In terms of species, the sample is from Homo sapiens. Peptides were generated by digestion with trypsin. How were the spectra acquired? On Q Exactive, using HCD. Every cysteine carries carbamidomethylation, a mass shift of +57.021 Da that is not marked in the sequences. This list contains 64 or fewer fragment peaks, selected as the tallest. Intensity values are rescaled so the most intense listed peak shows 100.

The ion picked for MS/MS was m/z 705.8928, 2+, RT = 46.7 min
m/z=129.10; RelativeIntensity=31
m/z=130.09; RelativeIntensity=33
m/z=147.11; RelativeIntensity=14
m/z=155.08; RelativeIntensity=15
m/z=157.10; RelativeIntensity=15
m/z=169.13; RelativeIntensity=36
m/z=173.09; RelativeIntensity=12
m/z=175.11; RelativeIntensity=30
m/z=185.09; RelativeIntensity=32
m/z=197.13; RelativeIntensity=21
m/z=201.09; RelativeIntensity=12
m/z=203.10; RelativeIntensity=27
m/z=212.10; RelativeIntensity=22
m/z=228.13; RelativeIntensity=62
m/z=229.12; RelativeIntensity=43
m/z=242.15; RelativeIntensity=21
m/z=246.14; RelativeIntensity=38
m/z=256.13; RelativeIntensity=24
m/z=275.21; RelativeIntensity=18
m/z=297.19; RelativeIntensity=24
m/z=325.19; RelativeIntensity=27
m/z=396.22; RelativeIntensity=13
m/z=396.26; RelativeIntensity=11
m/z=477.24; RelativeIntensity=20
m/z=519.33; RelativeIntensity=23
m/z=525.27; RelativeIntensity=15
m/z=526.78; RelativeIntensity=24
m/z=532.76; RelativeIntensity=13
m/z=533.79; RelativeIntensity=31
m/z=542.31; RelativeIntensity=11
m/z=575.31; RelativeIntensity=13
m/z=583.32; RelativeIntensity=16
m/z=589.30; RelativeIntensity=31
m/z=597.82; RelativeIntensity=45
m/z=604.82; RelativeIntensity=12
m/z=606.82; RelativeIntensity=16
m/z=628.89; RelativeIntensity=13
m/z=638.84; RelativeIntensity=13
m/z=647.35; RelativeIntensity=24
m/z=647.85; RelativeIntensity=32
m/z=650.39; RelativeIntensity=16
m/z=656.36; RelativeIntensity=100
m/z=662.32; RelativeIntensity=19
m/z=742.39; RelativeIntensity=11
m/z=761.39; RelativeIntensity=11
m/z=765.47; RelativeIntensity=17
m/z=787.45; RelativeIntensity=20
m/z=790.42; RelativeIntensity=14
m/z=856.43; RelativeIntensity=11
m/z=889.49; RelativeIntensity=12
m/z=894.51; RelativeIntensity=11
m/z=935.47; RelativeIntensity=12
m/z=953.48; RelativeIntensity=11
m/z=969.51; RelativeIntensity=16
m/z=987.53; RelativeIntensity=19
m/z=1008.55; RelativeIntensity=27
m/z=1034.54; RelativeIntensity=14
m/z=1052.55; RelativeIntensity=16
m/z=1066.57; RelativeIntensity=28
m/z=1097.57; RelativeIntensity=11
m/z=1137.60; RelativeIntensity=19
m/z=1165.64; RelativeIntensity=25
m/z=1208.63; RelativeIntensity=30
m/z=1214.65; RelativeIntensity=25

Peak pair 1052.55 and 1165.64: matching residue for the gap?
They sit 113.09 apart, and that matches leucine or isoleucine (L/I) (residue mass 113.08).

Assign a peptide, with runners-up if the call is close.
VPGGLAEHKYIQV - 99%

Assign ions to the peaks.
* 169.13 = a2
* 197.13 = b2
* 212.10 = internal-PGG
* 228.13 = y2-18
* 229.12 = y2-17
* 242.15 = internal-GLA
* 246.14 = y2
* 325.19 = internal-PGGL
* 396.22 = internal-PGGLA
* 525.27 = internal-PGGLAE
* 526.78 = b10(2+)
* 542.31 = internal-HKYI
* 583.32 = b11(2+)
* 638.84 = b12-17(2+)
* 647.35 = b12(2+)
* 647.85 = y12-17(2+)
* 650.39 = y5
* 656.36 = y12(2+)
* 761.39 = b8
* 787.45 = y6
* 889.49 = b9
* 969.51 = y8-18
* 987.53 = y8
* 1034.54 = b10-18
* 1052.55 = b10
* 1165.64 = b11
* 1214.65 = y11

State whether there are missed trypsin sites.
Number missed: 1, directly after K9.

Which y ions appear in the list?
y2, y5, y6, y8, y11 and y12.

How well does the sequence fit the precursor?
That is an error of +3.1 ppm, since the calculated m/z is 705.8906.

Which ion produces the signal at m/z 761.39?
m/z 761.39 is labelled b8, which refers to the first 8 residues (VPGGLAEH), charge 1+.